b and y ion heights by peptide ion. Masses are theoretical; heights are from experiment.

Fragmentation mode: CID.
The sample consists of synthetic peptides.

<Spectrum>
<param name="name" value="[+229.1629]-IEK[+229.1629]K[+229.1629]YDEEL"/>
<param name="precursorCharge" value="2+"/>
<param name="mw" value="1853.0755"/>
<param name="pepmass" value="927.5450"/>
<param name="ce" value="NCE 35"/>
<x>472.297 593.910 675.442 691.900 732.955 756.422 797.476 829.555 861.998 1025.535 1382.793 1511.836</x>
<relInt>2 3 4 5 100 2 13 2 23 2 2 2</relInt>
<ann>"b(2)" "b(4)^2" "b(5)^2" "y(7)^2" "b(6)^2" "y(8)^2" "b(7)^2" "b(3)" "b(8)^2" "y(6)" "y(7)" "y(8)"</ann>
</Spectrum>

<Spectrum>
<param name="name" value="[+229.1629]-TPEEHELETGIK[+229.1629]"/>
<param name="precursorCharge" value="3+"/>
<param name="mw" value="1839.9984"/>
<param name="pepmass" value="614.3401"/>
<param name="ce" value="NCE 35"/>
<x>245.184 273.694 324.218 331.218 376.276 388.739 412.211 428.271 445.281 476.732 489.360 509.803 533.274 546.381 557.313 578.332 597.796 642.854 647.429 648.319 676.830 686.356 707.375 733.372 755.901 776.472 823.415 889.556 952.457 1018.598 1065.541</x>
<relInt>2 2 1 5 48 3 22 1 2 83 26 3 51 52 24 34 100 12 55 49 31 12 2 28 3 31 8 21 3 5 1</relInt>
<ann>"y(2)^2" "y(3)^2" "y(4)^2" "b(1)" "y(1)" "y(5)^2" "b(5)^2" "b(2)" "y(6)^2" "b(6)^2" "y(2)" "y(7)^2" "b(7)^2" "y(3)" "b(3)" "y(8)^2" "b(8)^2" "y(9)^2" "y(4)" "b(9)^2" "b(10)^2" "b(4)" "y(10)^2" "b(11)^2" "y(11)^2" "y(5)" "b(5)" "y(6)" "b(6)" "y(7)" "b(7)"</ann>
</Spectrum>

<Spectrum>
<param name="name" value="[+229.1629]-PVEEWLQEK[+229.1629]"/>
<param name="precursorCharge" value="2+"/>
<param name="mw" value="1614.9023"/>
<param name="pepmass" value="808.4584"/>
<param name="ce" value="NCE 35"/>
<x>327.223 373.734 376.276 426.291 505.318 531.295 555.334 595.816 633.377 645.351 684.377 746.461 870.456 932.540 983.540 1061.583 1111.599 1190.625 1240.641 1289.694</x>
<relInt>2 6 100 16 18 2 25 1 27 2 39 22 25 33 29 27 26 23 41 7</relInt>
<ann>"b(1)" "y(4)^2" "y(1)" "b(2)" "y(2)" "y(6)^2" "b(3)" "y(7)^2" "y(3)" "y(8)^2" "b(4)" "y(4)" "b(5)" "y(5)" "b(6)" "y(6)" "b(7)" "y(7)" "b(8)" "y(8)"</ann>
</Spectrum>